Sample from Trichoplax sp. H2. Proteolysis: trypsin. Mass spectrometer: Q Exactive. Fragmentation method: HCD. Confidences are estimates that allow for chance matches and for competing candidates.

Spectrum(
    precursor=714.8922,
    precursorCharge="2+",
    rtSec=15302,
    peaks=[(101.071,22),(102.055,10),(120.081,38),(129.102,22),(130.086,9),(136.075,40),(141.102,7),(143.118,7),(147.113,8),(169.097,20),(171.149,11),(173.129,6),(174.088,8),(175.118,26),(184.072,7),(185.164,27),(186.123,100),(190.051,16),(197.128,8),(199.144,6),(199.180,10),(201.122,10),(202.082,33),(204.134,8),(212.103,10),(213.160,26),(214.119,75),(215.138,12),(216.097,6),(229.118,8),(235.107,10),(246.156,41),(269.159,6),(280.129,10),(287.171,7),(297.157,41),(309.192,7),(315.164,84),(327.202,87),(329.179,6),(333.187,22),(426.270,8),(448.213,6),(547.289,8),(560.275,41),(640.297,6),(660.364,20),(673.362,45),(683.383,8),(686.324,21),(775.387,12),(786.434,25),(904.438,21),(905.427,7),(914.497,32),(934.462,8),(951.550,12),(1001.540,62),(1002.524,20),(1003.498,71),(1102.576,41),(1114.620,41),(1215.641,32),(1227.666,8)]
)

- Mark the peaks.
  {"175.118": "y1 +R", "246.156": "y2 +A", "560.275": "y5 +AQD", "673.362": "y6 +L", "786.434": "y7 +I", "914.497": "y8 +Q", "1001.540": "y9 +S", "1114.620": "y10 +L", "202.082": "b2 +NS", "315.164": "b3 +I", "184.072": "b2-H2O", "297.157": "b3-H2O", "174.088": "a2", "287.171": "a3", "329.179": "internal-LSQ", "426.270": "internal-QILA", "101.071": "immonium Q"}

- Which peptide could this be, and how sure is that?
  NSILSQILAQDAR - 99%

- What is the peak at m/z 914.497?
  The identity of the m/z 914.497 peak is y8: the last 8 residues (QILAQDAR), charge 1+.

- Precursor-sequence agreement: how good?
  Theory gives m/z 714.8939; the error is then -2.4 ppm.

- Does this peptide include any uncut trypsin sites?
  Missed cleavages: none.